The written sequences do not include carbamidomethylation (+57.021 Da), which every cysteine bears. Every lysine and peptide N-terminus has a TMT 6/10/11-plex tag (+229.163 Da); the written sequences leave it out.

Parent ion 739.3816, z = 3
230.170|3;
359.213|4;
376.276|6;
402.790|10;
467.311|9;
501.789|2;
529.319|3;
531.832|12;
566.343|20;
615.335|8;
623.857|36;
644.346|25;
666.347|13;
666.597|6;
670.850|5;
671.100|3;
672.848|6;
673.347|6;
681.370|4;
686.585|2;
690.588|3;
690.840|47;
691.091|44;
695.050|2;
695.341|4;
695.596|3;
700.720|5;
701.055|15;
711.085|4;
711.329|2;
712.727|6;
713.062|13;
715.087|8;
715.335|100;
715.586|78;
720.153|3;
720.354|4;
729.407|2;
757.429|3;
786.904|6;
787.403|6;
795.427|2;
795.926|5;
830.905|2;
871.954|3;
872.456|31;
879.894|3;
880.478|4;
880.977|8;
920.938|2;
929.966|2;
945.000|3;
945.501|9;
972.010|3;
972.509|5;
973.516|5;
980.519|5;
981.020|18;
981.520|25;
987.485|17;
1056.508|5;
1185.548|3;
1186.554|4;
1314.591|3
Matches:
* EGLDIDDS(+79.97)EEAKK	confident
Modifications: phosphorylation on S8 | Precursor mass error: +0.0 ppm | Intensity explained: 35% | Backbone bonds with an ion: 10 of 12 | From protein: Heat shock protein 90 (PF3D7_0708400, Q8IC05) | Protein positions: 566-578 | Neutral mass: 2215.123 Da | Order not fixed by the main ion series: G2-L3, A11-K12
Identified fragments:
230.170|3 = intact tag;
359.213|4 = b1;
376.276|6 = y1;
402.790|10 = y3^2;
467.311|9 = y4^2;
501.789|2 = ?;
529.319|3 = b3;
531.832|12 = y5^2;
566.343|20 = y6-98^2;
615.335|8 = y6^2;
623.857|36 = y7-98^2;
644.346|25 = b4;
666.347|13 = ?;
666.597|6 = ?;
670.850|5 = ?;
671.100|3 = ?;
672.848|6 = y7^2;
673.347|6 = y7^2 M+1;
681.370|4 = y8-98^2;
686.585|2 = ?;
690.588|3 = ?;
690.840|47 = ?;
691.091|44 = ?;
695.050|2 = ?;
695.341|4 = ?;
695.596|3 = ?;
700.720|5 = ?;
701.055|15 = ?;
711.085|4 = ?;
711.329|2 = ?;
712.727|6 = ?;
713.062|13 = ?;
715.087|8 = ?;
715.335|100 = ?;
715.586|78 = ?;
720.153|3 = ?;
720.354|4 = ?;
729.407|2 = ?;
757.429|3 = b5;
786.904|6 = y9^2;
787.403|6 = y9^2 M+1;
795.427|2 = y10-98^2;
795.926|5 = ?;
830.905|2 = ?;
871.954|3 = b12-98^2;
872.456|31 = b6;
879.894|3 = ?;
880.478|4 = y12-98^2;
880.977|8 = y12-98^2 M+1;
920.938|2 = b12^2;
929.966|2 = ?;
945.000|3 = ?;
945.501|9 = ?;
972.010|3 = ?;
972.509|5 = ?;
973.516|5 = ?;
980.519|5 = ?;
981.020|18 = ?;
981.520|25 = ?;
987.485|17 = b7;
1056.508|5 = b8-98;
1185.548|3 = b9-98;
1186.554|4 = b9-98 M+1;
1314.591|3 = b10-98

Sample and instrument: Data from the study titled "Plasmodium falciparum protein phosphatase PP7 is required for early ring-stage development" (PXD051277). Source species: Plasmodium falciparum 3D7. The sample: strain: 3D7 DiCre PP7-HA:loxP; material: schizonts (saponin-lysed parasite pellet); medium: RPMI 1640 with Albumax II in human erythrocytes; extract: SMOAC phosphopeptide enrichment, basic reversed-phase fractionation; tmt channels: vehicle (DMSO) vs rapamycin-induced PP7 disruption, 5 each; fraction: fraction 4. Digestion of the proteins employed trypsin. Precursors were fragmented using CID; instrument: Orbitrap Eclipse.